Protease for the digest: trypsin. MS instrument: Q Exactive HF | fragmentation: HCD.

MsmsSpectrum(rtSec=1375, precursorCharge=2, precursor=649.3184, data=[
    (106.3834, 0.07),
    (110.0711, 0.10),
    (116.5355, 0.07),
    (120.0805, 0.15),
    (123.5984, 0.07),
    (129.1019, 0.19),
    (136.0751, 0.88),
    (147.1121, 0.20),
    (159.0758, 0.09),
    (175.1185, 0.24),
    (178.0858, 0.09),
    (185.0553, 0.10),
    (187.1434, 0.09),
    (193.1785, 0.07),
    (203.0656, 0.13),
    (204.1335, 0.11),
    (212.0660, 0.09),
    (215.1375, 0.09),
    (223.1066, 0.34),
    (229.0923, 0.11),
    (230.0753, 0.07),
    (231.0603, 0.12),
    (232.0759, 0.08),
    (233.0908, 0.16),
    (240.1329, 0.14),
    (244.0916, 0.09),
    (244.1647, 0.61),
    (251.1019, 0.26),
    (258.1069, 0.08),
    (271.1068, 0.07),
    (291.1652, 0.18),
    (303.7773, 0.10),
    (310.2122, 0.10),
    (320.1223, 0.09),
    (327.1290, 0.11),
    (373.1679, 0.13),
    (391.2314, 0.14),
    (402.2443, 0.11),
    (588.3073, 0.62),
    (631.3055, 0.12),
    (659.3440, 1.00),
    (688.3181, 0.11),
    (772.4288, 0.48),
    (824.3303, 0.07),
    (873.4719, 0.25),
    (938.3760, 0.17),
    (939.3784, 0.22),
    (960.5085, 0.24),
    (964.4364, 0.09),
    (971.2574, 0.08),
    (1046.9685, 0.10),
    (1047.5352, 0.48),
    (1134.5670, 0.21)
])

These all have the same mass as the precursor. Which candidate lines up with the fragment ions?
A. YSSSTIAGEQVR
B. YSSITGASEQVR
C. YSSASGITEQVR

A

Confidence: 99%
Peak assignments:
y(1): 175.1185
y(3): 402.2443
y(5): 588.3073
y(6): 659.3440
y(7): 772.4288
y(8): 873.4719
y(9): 960.5085
y(10): 1047.5352
y(11): 1134.5670
b(2): 251.1019
b(2)-H2O: 233.0908
b(3)-H2O: 320.1223
a(2): 223.1066
internal-TI-CO: 187.1434
internal-TI: 215.1375
internal-EQ: 258.1069
imm Y: 136.0751